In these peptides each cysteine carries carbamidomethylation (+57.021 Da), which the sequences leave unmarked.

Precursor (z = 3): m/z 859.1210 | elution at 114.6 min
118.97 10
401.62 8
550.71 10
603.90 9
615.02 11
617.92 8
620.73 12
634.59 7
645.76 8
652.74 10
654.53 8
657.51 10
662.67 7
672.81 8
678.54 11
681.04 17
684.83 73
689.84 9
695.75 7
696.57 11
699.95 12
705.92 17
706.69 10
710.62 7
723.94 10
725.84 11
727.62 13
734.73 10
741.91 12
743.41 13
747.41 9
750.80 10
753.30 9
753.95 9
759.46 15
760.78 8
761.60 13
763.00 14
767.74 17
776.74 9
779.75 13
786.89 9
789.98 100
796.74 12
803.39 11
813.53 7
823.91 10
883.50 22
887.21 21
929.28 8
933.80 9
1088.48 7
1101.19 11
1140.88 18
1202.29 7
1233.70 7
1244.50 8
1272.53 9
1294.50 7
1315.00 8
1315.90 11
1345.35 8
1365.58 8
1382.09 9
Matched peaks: no assignments
Peptide: unidentified

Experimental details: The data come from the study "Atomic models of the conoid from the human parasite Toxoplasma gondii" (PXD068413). Organism of origin: Toxoplasma gondii. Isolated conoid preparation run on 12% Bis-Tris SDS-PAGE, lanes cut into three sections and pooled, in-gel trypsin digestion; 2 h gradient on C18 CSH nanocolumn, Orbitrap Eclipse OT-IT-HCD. Proteins were subjected to digestion with trypsin. Data acquired on Orbitrap Eclipse. MS2 resolution: low (0.5 m/z tolerance).